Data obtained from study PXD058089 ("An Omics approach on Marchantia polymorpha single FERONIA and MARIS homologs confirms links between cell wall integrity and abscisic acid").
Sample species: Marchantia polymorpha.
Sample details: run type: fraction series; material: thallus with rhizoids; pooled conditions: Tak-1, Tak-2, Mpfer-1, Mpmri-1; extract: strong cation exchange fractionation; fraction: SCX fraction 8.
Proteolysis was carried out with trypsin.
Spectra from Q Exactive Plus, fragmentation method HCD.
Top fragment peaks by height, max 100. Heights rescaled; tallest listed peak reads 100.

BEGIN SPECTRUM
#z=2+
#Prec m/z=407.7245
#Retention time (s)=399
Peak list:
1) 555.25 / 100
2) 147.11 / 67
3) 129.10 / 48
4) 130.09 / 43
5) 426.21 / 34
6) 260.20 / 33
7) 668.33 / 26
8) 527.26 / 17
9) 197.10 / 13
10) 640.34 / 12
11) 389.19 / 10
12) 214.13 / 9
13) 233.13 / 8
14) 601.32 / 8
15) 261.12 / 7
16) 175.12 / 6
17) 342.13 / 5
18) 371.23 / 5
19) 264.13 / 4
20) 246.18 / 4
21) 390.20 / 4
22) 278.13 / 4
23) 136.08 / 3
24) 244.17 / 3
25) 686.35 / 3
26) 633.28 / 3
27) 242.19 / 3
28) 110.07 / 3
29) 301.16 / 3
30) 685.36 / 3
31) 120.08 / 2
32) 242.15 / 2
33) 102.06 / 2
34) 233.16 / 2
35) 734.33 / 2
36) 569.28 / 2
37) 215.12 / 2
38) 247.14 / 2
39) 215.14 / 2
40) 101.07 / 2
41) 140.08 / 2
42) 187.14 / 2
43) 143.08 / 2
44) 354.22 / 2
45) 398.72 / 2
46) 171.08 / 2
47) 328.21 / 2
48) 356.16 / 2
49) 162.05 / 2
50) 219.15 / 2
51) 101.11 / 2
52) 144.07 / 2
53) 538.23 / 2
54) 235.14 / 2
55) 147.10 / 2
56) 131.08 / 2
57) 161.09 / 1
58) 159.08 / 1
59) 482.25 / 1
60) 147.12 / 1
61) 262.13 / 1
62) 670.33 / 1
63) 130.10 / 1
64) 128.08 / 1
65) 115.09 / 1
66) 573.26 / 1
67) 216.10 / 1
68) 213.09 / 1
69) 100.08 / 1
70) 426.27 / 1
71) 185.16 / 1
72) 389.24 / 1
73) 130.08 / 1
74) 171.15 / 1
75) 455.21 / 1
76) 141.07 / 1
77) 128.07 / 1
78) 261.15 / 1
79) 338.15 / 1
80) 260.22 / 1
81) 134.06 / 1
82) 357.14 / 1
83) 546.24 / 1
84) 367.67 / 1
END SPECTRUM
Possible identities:
1. GRPDEIK: fairly high, 95%
Elemental formula: C34H59N11O12 | Precursor error: -0.0 ppm | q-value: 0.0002 | Taxon: Marchantia polymorpha | Order not shown by the fragments: G1-R2, P3-D4
Peak assignments: 101.11 (immonium K); 102.06 (immonium E); 129.10 (y1-18); 130.09 (y1-17); 147.11 (y1); 197.10 (b2-17); 213.09 (internal PD); 214.13 (b2); 242.19 (y2-18); 260.20 (y2); 278.13 (b5^2+); 301.16 (y5^2+); 342.13 (internal PDE); 371.23 (y3-18); 389.24 (y3); 398.72 (prec-18^2+); 426.21 (b4); 455.21 (internal PDEI); 527.26 (a5); 538.23 (b5-17); 555.25 (b5); 601.32 (y5); 640.34 (a6); 668.33 (b6)